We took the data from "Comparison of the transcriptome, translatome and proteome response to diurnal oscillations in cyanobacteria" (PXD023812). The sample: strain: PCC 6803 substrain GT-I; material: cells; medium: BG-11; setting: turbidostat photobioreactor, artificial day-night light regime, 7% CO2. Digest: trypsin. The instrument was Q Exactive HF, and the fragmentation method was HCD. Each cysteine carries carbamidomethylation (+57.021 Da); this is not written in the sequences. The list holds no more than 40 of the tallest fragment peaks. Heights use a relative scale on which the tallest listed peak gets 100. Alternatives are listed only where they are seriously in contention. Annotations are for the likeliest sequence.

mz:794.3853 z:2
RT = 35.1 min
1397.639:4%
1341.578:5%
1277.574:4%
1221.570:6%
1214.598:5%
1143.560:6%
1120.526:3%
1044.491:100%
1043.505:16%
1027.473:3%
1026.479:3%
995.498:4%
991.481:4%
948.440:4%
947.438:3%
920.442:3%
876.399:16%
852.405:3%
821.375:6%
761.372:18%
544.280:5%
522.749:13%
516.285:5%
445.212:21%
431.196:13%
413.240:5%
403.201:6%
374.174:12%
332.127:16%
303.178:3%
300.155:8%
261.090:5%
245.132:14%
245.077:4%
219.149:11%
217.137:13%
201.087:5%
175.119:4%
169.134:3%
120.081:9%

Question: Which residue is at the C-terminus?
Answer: Arginine, symbol R.

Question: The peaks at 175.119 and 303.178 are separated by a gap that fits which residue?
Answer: A difference of 128.059 is observed; it matches glutamine (Q), residue mass 128.059.

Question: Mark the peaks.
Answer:
| m/z | ion |
|---|---|
| 175.12 | y1 |
| 201.09 | int. EA |
| 217.14 | a2 |
| 245.13 | b2 |
| 261.09 | int. ME |
| 300.16 | int. EAV |
| 303.18 | y2 |
| 332.13 | int. MEA |
| 374.17 | b3 |
| 431.20 | int. MEAV |
| 445.21 | b4 |
| 516.29 | a5 |
| 522.75 | y9++ |
| 544.28 | b5 |
| 761.37 | y6 |
| 876.40 | y7 |
| 947.44 | y8 |
| 948.44 | y8 isotope |
| 1027.47 | y9-NH3 |
| 1044.49 | y9 |
| 1143.56 | y10 |
| 1214.60 | y11 |

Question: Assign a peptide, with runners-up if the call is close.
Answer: IMEAVPAN[+0.9840]QLCGQR
Est. probability: 98%
Lower-ranked matches: none found